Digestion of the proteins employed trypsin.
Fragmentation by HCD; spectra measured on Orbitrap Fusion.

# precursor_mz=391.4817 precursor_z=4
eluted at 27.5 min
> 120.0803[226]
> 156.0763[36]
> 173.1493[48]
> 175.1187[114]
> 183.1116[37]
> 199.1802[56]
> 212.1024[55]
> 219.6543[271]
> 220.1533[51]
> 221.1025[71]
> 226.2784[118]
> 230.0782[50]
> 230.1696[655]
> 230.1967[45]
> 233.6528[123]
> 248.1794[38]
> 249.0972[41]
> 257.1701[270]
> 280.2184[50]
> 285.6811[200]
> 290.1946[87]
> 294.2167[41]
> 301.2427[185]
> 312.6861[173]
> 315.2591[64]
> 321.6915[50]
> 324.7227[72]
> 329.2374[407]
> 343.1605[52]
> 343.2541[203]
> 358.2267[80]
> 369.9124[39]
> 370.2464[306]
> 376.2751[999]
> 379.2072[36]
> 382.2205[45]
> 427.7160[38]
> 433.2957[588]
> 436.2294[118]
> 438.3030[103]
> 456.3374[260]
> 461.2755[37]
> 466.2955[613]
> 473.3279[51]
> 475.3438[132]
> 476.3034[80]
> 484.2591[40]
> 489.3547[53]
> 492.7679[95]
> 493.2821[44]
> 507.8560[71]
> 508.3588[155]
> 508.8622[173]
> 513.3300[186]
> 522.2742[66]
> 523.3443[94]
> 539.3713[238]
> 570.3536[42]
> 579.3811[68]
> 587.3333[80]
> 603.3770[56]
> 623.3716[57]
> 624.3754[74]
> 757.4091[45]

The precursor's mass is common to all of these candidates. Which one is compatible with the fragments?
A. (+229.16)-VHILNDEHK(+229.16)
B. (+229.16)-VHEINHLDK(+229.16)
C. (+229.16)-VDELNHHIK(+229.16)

(A)

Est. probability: 99%
Peak assignments:
230.0782,internal-ND
230.1696,whole tag
233.6528,b2++
257.1701,y2++
290.1946,b3++
301.2427,a1+
312.6861,y3-H2O++
321.6915,y3++
329.2374,b1+
343.1605,internal-LND
376.2751,y1+
379.2072,y4++
427.7160,y5-NH3++
436.2294,y5++
438.3030,a2+
461.2755,b6++
466.2955,b2+
484.2591,y6-NH3++
492.7679,y6++
513.3300,y2+
579.3811,b3+
624.3754,y3-H2O+
757.4091,y4+